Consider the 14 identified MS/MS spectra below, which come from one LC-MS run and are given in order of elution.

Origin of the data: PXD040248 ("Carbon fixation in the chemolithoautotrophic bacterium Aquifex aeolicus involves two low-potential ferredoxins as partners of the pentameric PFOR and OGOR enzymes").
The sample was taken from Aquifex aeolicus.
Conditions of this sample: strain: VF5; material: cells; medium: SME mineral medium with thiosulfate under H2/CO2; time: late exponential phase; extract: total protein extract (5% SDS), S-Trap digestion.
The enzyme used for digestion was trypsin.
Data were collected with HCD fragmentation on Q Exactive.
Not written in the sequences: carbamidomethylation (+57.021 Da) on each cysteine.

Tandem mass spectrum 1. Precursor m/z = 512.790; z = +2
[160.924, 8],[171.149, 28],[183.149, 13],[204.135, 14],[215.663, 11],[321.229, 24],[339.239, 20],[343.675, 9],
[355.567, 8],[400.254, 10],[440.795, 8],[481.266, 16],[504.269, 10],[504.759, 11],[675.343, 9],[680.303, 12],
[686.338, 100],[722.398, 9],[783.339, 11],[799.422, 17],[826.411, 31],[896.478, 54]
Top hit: KPIPGYGHR, probable
Calculated mass: 1023.5614 Da; Protein: citrate synthase (unknown stereospecificity) (gltA, O66541); Measured neutral mass: 1023.565 Da
Fragment annotation: y(6) = 686.338; y(6)²⁺ = 343.675; y(7) = 799.422; y(8) = 896.478; b(3) = 339.239; b(3)-H2O = 321.229; parent-NH3²⁺ = 504.269

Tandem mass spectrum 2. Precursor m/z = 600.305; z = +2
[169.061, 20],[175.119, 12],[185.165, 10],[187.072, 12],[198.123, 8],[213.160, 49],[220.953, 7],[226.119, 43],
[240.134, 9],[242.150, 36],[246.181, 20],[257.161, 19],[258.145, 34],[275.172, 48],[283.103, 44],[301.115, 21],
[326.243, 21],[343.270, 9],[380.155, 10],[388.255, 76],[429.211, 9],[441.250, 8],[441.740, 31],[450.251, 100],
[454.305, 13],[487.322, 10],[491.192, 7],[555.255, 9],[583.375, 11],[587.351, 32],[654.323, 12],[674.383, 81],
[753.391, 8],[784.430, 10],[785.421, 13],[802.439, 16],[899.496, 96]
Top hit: EGNPQSGANVVK, confident
Calculated mass: 1198.5942 Da; Protein: Uncharacterized protein aq_591 (aq_591, O66853); Measured neutral mass: 1198.595 Da
Fragment annotation: y(2) = 246.181; y(6) = 587.351; y(7) = 674.383; y(8) = 802.439; y(9) = 899.496; y(9)²⁺ = 450.251; b(2) = 187.072; b(3) = 301.115; y(8)-H2O = 784.430; y(8)-NH3 = 785.421; y(9)-H2O²⁺ = 441.250; y(9)-NH3²⁺ = 441.740; b(2)-H2O = 169.061; b(3)-H2O = 283.103; b(4)-H2O = 380.155; internal PQ-CO = 198.123; internal PQ = 226.119; internal PQSGAN = 555.255

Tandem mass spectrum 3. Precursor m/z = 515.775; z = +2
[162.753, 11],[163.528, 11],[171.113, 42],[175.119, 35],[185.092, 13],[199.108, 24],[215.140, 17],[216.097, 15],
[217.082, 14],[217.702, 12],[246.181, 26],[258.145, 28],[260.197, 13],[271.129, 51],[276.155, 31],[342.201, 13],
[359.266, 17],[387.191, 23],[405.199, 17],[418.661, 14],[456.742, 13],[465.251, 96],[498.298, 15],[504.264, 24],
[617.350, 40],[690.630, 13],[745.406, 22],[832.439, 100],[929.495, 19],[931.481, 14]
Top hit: TPSQIVEEK, confident
Calculated mass: 1029.5342 Da; Protein: Aspartyl/glutamyl-tRNA(Asn/Gln) amidotransferase subunit B (gatB, O66766); Measured neutral mass: 1029.535 Da
Fragment annotation: y(2) = 276.155; y(3) = 405.199; y(4) = 504.264; y(5) = 617.350; y(6) = 745.406; y(7) = 832.439; y(8) = 929.495; y(8)²⁺ = 465.251; b(2) = 199.108; y(3)-H2O = 387.191; y(8)-NH3²⁺ = 456.742; a(2) = 171.113; a(3) = 258.145; internal PS = 185.092; internal SQ = 216.097; internal IVE = 342.201

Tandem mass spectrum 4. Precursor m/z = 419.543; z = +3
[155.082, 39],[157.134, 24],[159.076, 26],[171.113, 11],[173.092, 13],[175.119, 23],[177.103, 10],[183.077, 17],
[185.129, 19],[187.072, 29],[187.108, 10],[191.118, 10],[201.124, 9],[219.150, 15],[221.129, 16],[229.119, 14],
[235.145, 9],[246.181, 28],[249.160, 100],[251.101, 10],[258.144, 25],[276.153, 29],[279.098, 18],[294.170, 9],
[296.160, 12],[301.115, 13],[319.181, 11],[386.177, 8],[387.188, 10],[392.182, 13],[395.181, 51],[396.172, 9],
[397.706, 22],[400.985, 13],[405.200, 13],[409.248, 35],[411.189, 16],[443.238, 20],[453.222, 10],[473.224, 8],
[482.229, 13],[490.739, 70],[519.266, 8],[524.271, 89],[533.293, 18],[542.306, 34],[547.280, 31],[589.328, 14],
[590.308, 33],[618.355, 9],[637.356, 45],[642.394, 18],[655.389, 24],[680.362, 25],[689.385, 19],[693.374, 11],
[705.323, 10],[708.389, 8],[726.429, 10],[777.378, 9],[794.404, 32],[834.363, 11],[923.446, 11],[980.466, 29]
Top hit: YLGENFKEEK, confident
Calculated mass: 1255.6085 Da; Protein: NADH dehydrogenase I chain G (nuoG, O66748); Measured neutral mass: 1255.607 Da
Fragment annotation: y(2) = 276.153; y(3) = 405.200; y(4) = 533.293; y(5) = 680.362; y(6) = 794.404; y(6)²⁺ = 397.706; y(7) = 923.446; y(8) = 980.466; y(8)²⁺ = 490.739; y(9)²⁺ = 547.280; y(2)-H2O = 258.144; y(3)-H2O = 387.188; y(6)-NH3 = 777.378; y(7)-H2O²⁺ = 453.222; b(8)-H2O²⁺ = 482.229; a(2) = 249.160; internal GEN = 301.115
Probably co-isolated: EALDYVK (2+), giving y(2) = 246.181; y(3) = 409.248; y(4) = 524.271; y(5) = 637.356; y(6) = 708.389

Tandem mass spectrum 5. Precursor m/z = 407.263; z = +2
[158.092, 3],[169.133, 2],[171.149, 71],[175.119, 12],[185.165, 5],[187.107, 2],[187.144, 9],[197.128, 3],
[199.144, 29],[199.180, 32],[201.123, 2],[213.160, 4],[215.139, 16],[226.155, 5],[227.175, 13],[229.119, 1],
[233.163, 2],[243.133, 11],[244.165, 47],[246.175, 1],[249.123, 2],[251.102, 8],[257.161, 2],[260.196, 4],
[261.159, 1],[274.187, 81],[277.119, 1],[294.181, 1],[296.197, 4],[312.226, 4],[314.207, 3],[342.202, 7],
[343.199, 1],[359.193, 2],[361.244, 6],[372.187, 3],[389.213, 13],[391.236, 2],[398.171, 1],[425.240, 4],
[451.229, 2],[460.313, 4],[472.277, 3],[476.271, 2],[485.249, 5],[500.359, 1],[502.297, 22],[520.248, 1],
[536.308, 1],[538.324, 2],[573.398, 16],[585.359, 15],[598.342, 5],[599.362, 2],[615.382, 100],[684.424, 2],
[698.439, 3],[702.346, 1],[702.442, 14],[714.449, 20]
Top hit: VVLLDVR, confident
Calculated mass: 812.5120 Da; Protein: Rhodanese domain-containing protein (aq_477, O66774); Measured neutral mass: 812.511 Da
Fragment annotation: y(1) = 175.119; y(2) = 274.187; y(3) = 389.213; y(4) = 502.297; y(5) = 615.382; y(6) = 714.449; b(2) = 199.144; b(3) = 312.226; y(1)-NH3 = 158.092; y(2)-NH3 = 257.161; y(3)-NH3 = 372.187; a(2) = 171.149; internal VL-CO = 185.165; internal LL-CO = 199.180; internal LD-CO = 201.123; internal VL = 213.160; internal LL = 227.175; internal LD = 229.119; internal LLD = 342.202

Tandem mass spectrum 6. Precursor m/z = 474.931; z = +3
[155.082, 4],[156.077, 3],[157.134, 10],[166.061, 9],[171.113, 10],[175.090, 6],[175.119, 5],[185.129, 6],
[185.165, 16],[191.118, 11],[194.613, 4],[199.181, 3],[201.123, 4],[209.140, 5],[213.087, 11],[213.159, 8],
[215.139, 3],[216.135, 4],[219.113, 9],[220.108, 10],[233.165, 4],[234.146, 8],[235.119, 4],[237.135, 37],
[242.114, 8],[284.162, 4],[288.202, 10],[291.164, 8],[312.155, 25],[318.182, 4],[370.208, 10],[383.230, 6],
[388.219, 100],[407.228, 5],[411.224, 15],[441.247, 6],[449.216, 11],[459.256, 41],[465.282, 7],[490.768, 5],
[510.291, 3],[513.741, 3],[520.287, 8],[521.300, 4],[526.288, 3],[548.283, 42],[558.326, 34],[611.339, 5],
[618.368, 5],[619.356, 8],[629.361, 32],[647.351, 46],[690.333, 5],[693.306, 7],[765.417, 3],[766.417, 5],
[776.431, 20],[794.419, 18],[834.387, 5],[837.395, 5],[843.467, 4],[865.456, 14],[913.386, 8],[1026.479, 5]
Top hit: VHPDVVFAVAPGSK, confident
Calculated mass: 1421.7667 Da; Protein: Aconitate hydratase A (aco, O67656); Measured neutral mass: 1421.771 Da
Fragment annotation: y(2) = 234.146; y(3) = 291.164; y(4) = 388.219; y(4)²⁺ = 194.613; y(5) = 459.256; y(6) = 558.326; y(7) = 629.361; y(8) = 776.431; b(2) = 237.135; b(4) = 449.216; b(5) = 548.283; b(6) = 647.351; b(7) = 794.419; b(8) = 865.456; y(2)-H2O = 216.135; y(4)-H2O = 370.208; y(5)-H2O = 441.247; a(2) = 209.140; a(5) = 520.287; a(6) = 619.356; internal PG = 155.082; internal AV = 171.113; internal FA-CO = 191.118; internal PD = 213.087; internal FA = 219.113; internal HP = 235.119; internal PGS = 242.114; internal PDV = 312.155; internal VFA = 318.182; internal PDVV = 411.224

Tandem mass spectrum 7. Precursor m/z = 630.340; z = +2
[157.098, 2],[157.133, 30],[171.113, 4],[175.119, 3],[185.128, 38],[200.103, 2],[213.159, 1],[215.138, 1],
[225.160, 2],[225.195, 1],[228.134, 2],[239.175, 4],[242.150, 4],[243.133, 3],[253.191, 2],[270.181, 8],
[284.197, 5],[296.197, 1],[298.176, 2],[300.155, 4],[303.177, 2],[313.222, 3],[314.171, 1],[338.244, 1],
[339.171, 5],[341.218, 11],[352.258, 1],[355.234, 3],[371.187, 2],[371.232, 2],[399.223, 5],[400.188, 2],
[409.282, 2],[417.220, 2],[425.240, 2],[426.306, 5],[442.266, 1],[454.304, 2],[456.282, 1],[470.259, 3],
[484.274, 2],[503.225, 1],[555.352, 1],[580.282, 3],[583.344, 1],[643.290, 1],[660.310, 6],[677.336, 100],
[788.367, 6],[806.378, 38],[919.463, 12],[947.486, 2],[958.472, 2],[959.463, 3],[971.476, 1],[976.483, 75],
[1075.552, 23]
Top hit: ALVGLEPYNQR, confident
Calculated mass: 1258.6670 Da; Protein: Enolase (eno, O66778); Measured neutral mass: 1258.665 Da
Fragment annotation: y(1) = 175.119; y(2) = 303.177; y(3) = 417.220; y(4) = 580.282; y(5) = 677.336; y(5)²⁺ = 339.171; y(6) = 806.378; y(7) = 919.463; y(8) = 976.483; y(9) = 1075.552; b(2) = 185.128; b(3) = 284.197; b(4) = 341.218; b(5) = 454.304; b(6) = 583.344; y(5)-NH3 = 660.310; y(6)-H2O = 788.367; y(8)-H2O = 958.472; y(8)-NH3 = 959.463; a(2) = 157.133; a(4) = 313.222; a(5) = 426.306; a(6) = 555.352; internal VG = 157.098; internal GL = 171.113; internal LV = 213.159; internal LE-CO = 215.138; internal LE = 243.133; internal LVG = 270.181; internal GLE = 300.155; internal VGLE = 399.223; internal PYNQ = 503.225

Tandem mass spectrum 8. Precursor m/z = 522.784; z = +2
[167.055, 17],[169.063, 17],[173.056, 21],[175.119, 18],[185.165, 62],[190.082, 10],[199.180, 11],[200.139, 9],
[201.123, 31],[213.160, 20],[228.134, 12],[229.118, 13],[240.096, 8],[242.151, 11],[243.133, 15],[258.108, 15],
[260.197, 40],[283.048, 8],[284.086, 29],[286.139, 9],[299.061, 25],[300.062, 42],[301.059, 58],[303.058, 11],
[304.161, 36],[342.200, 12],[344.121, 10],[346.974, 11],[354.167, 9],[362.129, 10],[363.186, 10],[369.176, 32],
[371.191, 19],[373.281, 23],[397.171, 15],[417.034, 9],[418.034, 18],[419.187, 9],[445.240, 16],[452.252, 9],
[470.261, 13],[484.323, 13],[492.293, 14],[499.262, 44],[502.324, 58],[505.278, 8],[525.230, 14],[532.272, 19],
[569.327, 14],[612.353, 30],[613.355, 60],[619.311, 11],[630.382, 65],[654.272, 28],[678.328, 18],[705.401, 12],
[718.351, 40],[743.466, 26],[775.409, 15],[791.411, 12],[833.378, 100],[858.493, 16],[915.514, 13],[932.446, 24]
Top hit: EGDLQELLK, confident
Calculated mass: 1043.5499 Da; Protein: NADH-quinone oxidoreductase subunit C/D 1 (nuoC1, O66826); Measured neutral mass: 1043.553 Da
Fragment annotation: y(2) = 260.197; y(3) = 373.281; y(4) = 502.324; y(5) = 630.382; y(6) = 743.466; y(7) = 858.493; y(8) = 915.514; y(5)-NH3 = 613.355; b(2)-H2O = 169.063; b(3)-H2O = 284.086; b(4)-H2O = 397.171; b(5)-H2O = 525.230; b(6)-H2O = 654.272; internal GDL = 286.139; internal LQE = 371.191
Probably co-isolated: IVDWIDER (2+), giving y(1) = 175.119; b(2) = 213.160; y(2) = 304.161; y(3) = 419.187; y(4) = 532.272; y(5) = 718.351; y(6) = 833.378; y(7) = 932.446

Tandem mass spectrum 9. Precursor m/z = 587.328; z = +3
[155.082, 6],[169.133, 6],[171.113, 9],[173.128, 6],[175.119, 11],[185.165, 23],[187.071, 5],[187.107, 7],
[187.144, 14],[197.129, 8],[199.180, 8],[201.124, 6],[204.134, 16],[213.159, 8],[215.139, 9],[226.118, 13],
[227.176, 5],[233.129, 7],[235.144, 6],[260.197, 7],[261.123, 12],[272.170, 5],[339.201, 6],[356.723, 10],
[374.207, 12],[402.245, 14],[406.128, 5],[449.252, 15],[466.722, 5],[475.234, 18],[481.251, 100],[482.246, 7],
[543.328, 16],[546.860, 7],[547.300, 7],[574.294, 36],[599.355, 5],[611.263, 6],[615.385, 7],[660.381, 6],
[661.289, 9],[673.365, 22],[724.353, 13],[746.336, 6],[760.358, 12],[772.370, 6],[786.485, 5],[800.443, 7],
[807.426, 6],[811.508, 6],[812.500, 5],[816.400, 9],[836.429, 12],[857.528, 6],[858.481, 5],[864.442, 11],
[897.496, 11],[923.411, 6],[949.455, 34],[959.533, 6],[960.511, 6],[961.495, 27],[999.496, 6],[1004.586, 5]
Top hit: LKPYLPVPQIEYDGK, confident
Calculated mass: 1758.9556 Da; Protein: Probable glycine dehydrogenase (decarboxylating) subunit 2 (gcvPB, O67740); Measured neutral mass: 1758.962 Da
Fragment annotation: y(2) = 204.134; y(5) = 611.263; y(6) = 724.353; y(8) = 949.455; y(8)²⁺ = 475.234; b(5) = 615.385; b(6)²⁺ = 356.723; b(7) = 811.508; b(14)²⁺ = 807.426; y(2)-NH3 = 187.107; y(8)-NH3²⁺ = 466.722

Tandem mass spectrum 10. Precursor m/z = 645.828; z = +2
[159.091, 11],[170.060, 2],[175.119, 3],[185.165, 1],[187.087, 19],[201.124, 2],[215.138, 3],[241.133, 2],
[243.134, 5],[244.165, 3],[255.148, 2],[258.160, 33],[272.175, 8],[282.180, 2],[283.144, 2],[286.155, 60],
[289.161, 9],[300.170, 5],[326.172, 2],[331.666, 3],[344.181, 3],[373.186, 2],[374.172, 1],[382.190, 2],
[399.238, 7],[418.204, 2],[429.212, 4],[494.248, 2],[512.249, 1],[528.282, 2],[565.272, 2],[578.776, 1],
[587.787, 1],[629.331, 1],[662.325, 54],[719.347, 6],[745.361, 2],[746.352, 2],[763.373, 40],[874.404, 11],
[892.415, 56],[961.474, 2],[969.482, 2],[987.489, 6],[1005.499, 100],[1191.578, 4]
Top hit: VWLETPFEGGR, confident
Calculated mass: 1289.6404 Da; Protein: Ribose 5-phosphate isomerase B (rpiB, O67211); Measured neutral mass: 1289.641 Da
Fragment annotation: y(1) = 175.119; y(3) = 289.161; y(4) = 418.204; y(5) = 565.272; y(6) = 662.325; y(6)²⁺ = 331.666; y(7) = 763.373; y(7)²⁺ = 382.190; y(8) = 892.415; y(9) = 1005.499; y(10) = 1191.578; b(2) = 286.155; b(3) = 399.238; b(4) = 528.282; b(5) = 629.331; y(7)-H2O = 745.361; y(7)-NH3 = 746.352; y(7)-H2O²⁺ = 373.186; y(8)-H2O = 874.404; y(9)-H2O = 987.489; y(9)-H2O²⁺ = 494.248; a(2) = 258.160; internal LE-CO = 215.138; internal LE = 243.134; internal WL-CO = 272.175; internal WL = 300.170; internal LET-H2O = 326.172; internal LET = 344.181; internal PFE = 374.172; internal WLE = 429.212; immonium W = 159.091

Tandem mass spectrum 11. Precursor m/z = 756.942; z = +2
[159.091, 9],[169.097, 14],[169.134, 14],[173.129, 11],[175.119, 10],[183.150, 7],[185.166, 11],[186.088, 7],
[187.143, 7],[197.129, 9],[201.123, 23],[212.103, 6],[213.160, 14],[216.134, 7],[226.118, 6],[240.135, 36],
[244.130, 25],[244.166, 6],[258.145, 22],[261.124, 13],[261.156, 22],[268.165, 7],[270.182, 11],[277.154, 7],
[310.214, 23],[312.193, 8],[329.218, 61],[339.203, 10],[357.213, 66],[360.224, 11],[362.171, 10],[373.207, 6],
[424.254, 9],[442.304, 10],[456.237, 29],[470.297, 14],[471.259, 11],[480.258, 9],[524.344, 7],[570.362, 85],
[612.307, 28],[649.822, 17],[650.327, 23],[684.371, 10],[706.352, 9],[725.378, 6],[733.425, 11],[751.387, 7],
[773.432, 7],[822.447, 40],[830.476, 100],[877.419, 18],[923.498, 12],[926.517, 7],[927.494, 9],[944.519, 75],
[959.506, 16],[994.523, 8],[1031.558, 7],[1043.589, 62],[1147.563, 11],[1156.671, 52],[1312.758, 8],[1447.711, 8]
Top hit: LSGVIVNPYPLVNK, confident
Calculated mass: 1511.8712 Da; Protein: Proteinase IV (sppA, O67855); Measured neutral mass: 1511.869 Da
Fragment annotation: y(2) = 261.156; y(3) = 360.224; y(5) = 570.362; y(6) = 733.425; y(7) = 830.476; y(8) = 944.519; y(9) = 1043.589; y(10) = 1156.671; y(12) = 1312.758; b(2) = 201.123; b(3) = 258.145; b(4) = 357.213; b(5) = 470.297; y(2)-NH3 = 244.130; y(8)-NH3 = 927.494; b(3)-H2O = 240.135; b(4)-H2O = 339.203; a(2) = 173.129; a(4) = 329.218; a(5) = 442.304; internal VI-CO = 185.166; internal NP = 212.103; internal VI = 213.160; internal PY = 261.124; internal GVI = 270.182; internal PLV = 310.214; internal IVNP = 424.254; internal PYPL = 471.259; internal PYPLVN = 684.371

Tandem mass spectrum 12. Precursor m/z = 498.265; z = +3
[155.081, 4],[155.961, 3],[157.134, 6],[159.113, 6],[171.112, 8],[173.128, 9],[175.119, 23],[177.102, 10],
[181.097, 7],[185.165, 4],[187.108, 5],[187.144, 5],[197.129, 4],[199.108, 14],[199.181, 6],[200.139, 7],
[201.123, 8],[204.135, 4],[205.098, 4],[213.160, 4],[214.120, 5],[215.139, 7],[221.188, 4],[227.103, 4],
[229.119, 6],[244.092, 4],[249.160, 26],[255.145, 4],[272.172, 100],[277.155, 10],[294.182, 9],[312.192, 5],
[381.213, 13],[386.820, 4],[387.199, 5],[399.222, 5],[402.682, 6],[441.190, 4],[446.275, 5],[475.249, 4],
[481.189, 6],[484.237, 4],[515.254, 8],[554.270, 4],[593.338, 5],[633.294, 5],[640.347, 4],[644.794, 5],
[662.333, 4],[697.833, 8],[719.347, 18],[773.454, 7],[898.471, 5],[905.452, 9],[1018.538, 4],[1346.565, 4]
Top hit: YLPTLSVGFQDPR, confident
Calculated mass: 1491.7722 Da; Protein: Polyamine aminopropyltransferase 1 (speE1, O66473); Measured neutral mass: 1491.773 Da
Fragment annotation: y(1) = 175.119; y(2) = 272.172; y(3) = 387.199; y(4) = 515.254; y(5) = 662.333; y(6) = 719.347; y(8) = 905.452; y(9) = 1018.538; b(2) = 277.155; b(4) = 475.249; y(2)-NH3 = 255.145; a(2) = 249.160; internal SV-CO = 159.113; internal PT-CO = 171.112; internal LS-CO = 173.128; internal GF-CO = 177.102; internal PT-H2O = 181.097; internal SV = 187.108; internal TL-CO = 187.144; internal TL-H2O = 197.129; internal PT = 199.108; internal LS = 201.123; internal GF = 205.098; internal TL = 215.139; internal QD = 244.092; internal LPT-H2O = 294.182; internal LPT = 312.192; internal PTLS = 399.222

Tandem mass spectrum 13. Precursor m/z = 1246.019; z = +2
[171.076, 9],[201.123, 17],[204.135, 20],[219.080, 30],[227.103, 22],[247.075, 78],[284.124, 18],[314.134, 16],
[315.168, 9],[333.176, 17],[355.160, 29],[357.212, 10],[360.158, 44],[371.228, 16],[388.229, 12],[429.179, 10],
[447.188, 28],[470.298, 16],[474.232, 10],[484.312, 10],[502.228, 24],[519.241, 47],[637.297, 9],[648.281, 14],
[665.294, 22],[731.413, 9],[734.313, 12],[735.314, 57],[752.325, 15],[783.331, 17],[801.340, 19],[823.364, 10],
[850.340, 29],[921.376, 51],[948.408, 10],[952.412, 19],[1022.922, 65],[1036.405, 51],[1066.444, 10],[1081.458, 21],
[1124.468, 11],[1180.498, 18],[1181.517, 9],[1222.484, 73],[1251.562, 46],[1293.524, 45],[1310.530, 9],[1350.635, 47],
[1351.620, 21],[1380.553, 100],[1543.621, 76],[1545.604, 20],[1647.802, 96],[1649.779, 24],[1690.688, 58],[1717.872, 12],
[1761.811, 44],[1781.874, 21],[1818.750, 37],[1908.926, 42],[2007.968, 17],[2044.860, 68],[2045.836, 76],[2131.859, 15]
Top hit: DMLSPEGAFYSAWDADSEGEEGK, confident
Calculated mass: 2490.0169 Da; Protein: Spermatogenesis-associated protein 20-like TRX domain-containing protein (aq_2146, O67902); Measured neutral mass: 2490.023 Da
Fragment annotation: y(2) = 204.135; y(3) = 333.176; y(5) = 519.241; y(6) = 648.281; y(7) = 735.314; y(8) = 850.340; y(9) = 921.376; y(10) = 1036.405; y(11) = 1222.484; y(12) = 1293.524; y(13) = 1380.553; y(14) = 1543.621; y(15) = 1690.688; y(17) = 1818.750; y(19) = 2044.860; y(19)²⁺ = 1022.922; y(20) = 2131.859; y(20)²⁺ = 1066.444; b(2) = 247.075; b(3) = 360.158; b(4) = 447.188; b(8) = 801.340; b(9) = 948.408; y(3)-H2O = 315.168; b(4)-H2O = 429.179; b(8)-H2O = 783.331; b(11)-H2O = 1180.498; a(2) = 219.080; internal LS = 201.123; internal PE = 227.103; internal PEG = 284.124; internal SPE = 314.134; internal PEGA = 355.160; internal PEGAF = 502.228; internal PEGAFY = 665.294
Probably co-isolated: IIGSLVFNPTVVAVEGNYDDVNR (2+), giving b(4) = 371.228; y(3) = 388.229; b(5) = 484.312; y(8) = 952.412; y(9) = 1081.458; y(11) = 1251.562; y(12) = 1350.635; y(15) = 1647.802; y(18) = 2007.968

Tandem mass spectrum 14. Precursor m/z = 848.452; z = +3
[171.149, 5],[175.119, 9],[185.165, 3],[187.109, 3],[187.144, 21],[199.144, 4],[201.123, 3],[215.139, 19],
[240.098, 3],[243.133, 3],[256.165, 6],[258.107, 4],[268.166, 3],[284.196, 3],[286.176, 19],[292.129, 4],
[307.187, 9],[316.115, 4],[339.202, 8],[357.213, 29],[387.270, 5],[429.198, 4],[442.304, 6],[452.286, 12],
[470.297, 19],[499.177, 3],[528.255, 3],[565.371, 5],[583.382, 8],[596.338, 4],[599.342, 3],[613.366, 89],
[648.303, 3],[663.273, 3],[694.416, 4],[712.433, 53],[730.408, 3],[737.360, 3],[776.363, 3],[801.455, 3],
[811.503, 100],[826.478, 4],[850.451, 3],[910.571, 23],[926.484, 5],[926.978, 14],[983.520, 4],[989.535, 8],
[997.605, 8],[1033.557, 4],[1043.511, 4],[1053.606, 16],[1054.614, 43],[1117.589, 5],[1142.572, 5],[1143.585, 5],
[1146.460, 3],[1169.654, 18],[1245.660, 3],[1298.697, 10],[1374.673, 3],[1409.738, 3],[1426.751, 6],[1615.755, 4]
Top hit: TLAAILENYQQEDGSVVVPEVLR, confident
Calculated mass: 2542.3279 Da; Protein: Serine--tRNA ligase (serS, O66647); Measured neutral mass: 2542.334 Da
Fragment annotation: y(1) = 175.119; y(3) = 387.270; y(5) = 613.366; y(5)²⁺ = 307.187; y(7) = 811.503; y(8) = 910.571; y(9) = 997.605; y(11) = 1169.654; y(12) = 1298.697; y(13) = 1426.751; b(2) = 215.139; b(3) = 286.176; b(4) = 357.213; b(5) = 470.297; b(6) = 583.382; b(9) = 989.535; b(10) = 1117.589; y(5)-NH3 = 596.338; y(13)-NH3 = 1409.738; b(3)-H2O = 268.166; b(4)-H2O = 339.202; b(5)-H2O = 452.286; b(6)-H2O = 565.371; b(7)-H2O = 694.416; b(15)-H2O = 1615.755; a(2) = 187.144; a(5) = 442.304; internal VV-CO = 171.149; internal SV = 187.109; internal VV = 199.144; internal QE-H2O = 240.098; internal LE = 243.133; internal LAA = 256.165; internal QE = 258.107; internal YQ = 292.129